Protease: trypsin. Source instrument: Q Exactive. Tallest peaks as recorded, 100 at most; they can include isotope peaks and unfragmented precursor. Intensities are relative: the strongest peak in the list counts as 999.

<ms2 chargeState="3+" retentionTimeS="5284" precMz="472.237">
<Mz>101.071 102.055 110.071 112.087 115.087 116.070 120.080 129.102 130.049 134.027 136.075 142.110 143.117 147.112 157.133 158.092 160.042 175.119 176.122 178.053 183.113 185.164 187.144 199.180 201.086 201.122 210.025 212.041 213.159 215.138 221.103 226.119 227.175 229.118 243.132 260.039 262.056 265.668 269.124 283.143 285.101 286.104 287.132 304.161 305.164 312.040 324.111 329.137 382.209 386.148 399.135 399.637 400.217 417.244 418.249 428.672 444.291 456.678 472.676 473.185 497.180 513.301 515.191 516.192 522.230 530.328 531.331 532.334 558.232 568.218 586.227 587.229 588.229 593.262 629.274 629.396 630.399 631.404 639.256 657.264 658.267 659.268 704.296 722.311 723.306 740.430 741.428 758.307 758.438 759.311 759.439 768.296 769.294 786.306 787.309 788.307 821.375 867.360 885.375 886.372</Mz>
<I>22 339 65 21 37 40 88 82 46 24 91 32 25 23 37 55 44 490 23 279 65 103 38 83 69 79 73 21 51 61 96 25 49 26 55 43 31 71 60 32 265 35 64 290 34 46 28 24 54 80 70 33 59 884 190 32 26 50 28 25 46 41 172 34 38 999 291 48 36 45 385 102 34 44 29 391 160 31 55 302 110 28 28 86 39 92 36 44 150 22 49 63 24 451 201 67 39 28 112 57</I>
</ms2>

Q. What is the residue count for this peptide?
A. The peptide is 12 residues long.

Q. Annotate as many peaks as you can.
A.
  102.055 imm E
  110.071 imm H
  112.087 imm R-NH3
  158.092 y1-NH3
  175.119 y1
  176.122 y1 isotope
  185.164 VL-CO internal
  199.180 LL-CO internal
  201.086 EA internal
  201.122 EV-CO internal
  213.159 VL internal
  215.138 LE-CO internal
  221.103 b2-CH4SO
  227.175 LL internal
  229.118 EV internal
  243.132 LE internal
  265.668 y4 2+
  285.101 b2
  286.104 b2 isotope
  287.132 y2-NH3
  304.161 y2
  305.164 y2 isotope
  329.137 b6 2+
  386.148 b3
  400.217 y3-NH3
  417.244 y3
  418.249 y3 isotope
  497.180 b4-H2O
  513.301 y4-NH3
  515.191 b4
  516.192 b4 isotope
  522.230 b5-CH4SO
  530.328 y4
  531.331 y4 isotope
  532.334 y4 2nd isotope
  558.232 a5
  568.218 b5-H2O
  586.227 b5
  587.229 b5 isotope
  588.229 b5 2nd isotope
  593.262 b6-CH4SO
  629.274 a6
  629.396 y5
  630.399 y5 isotope
  631.404 y5 2nd isotope
  639.256 b6-H2O
  657.264 b6
  658.267 b6 isotope
  659.268 b6 2nd isotope
  722.311 b7-CH4SO
  740.430 y6-H2O
  741.428 y6-H2O isotope
  758.307 a7
  758.438 y6
  759.311 a7 isotope
  759.439 y6 isotope
  768.296 b7-H2O
  769.294 b7-H2O isotope
  786.306 b7
  787.309 b7 isotope
  788.307 b7 2nd isotope
  821.375 b8-CH4SO
  867.360 b8-H2O
  885.375 b8
  886.372 b8 isotope

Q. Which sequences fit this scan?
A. M(ox)HTEAAEVLLER, probability 0.95